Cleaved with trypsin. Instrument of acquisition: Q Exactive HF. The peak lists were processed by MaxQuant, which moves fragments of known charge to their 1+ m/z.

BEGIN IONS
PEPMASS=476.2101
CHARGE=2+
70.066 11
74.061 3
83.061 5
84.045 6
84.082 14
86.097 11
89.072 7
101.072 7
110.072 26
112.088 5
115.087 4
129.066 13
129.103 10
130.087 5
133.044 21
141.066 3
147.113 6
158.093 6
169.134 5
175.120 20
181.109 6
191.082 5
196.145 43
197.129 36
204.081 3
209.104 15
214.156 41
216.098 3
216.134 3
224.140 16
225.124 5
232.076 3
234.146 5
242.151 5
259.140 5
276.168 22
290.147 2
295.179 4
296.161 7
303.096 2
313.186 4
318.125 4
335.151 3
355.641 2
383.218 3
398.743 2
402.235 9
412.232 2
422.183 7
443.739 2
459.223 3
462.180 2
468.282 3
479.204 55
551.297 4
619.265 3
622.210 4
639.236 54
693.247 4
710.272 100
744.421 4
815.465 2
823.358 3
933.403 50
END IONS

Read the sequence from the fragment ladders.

Converting the precursor at m/z 476.2101 (2+) to neutral mass gives 950.406 Da.

y ladder from the C-terminus, baseline water + proton = 19.018:
y1 175.120: +156.102 = R
y2 335.151: +160.031 = C(+57.02)
y3 422.183: +87.032 = S
y4 479.204: +57.021 = G
y5 639.236: +160.032 = C(+57.02)
y6 710.272: +71.036 = A
y7 823.358: +113.086 = L/I
Subtracting the last y ion from MH+: 128.05 = Q

In the b series, reading runs from the N-terminus and begins at a proton (1.007):
b2 242.151: +241.144 = perhaps L/I + Q (order unknown)
b3 313.186: +71.035 = A

Match = QIAC[Carbamidomethyl]GSC[Carbamidomethyl]R, mass (calc.) = 950.406 Da. Telling L from I takes more than these masses.

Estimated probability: 99%
Annotated peaks:
y6+: 710.272
y4+: 479.204
y5+: 639.236
a2+: 214.156
Imm-C(cam): 133.044
y1+: 175.120
b2-H2O+: 224.140
Imm-L/I: 86.097
a1+: 101.072
y3+: 422.183
b3-NH3+: 296.161
Imm-Q-NH3: 84.045
y1-NH3+: 158.093
b2+: 242.151
b2-NH3+: 225.124
Imm-R-NH3: 112.088
y2-NH3+: 318.125
b3+: 313.186
b3-H2O+: 295.179
y5-NH3+: 622.210
y6-NH3+: 693.247
int AC[Carbamidomethyl]: 232.076
y2+: 335.151
int AC[Carbamidomethyl]-CO: 204.081
y7+: 823.358
y6++: 355.641
y4-NH3+: 462.180